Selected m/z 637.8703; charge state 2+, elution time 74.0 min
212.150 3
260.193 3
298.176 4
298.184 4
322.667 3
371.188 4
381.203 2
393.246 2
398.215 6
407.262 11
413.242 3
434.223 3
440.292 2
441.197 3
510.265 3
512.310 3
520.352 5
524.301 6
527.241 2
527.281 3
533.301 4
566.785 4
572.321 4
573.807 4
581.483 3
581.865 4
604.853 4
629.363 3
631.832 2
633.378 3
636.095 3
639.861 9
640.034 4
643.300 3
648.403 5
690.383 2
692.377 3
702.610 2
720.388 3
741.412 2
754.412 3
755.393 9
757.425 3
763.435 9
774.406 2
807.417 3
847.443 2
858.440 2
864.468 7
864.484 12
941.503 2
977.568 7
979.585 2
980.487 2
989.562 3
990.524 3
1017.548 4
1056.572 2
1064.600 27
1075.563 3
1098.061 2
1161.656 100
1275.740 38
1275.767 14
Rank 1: LPSLTDQIFIK
P(correct): 0.99
Modifications: none
Error: -1.7 ppm
Matched intensity: 51%
Measured neutral mass: 1273.726 Da
Order taken from the database: I10-K11
Peak labels:
- 260.193: y2
- 298.176: b3
- 393.246: b4-H2O
- 407.262: y3
- 512.310: b5
- 520.352: y4
- 572.321: y10-H2O^2+
- 629.363: prec-NH3^2+
- 648.403: y5
- 755.393: b7
- 763.435: y6
- 847.443: y7-NH3
- 864.484: y7
- 977.568: y8
- 1064.600: y9
- 1161.656: y10

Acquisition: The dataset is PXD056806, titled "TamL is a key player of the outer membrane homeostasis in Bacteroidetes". The sample was taken from Flavobacterium johnsoniae. Conditions of this sample: medium: CYE medium. Digestion was done with trypsin. MS used: timsTOF Pro.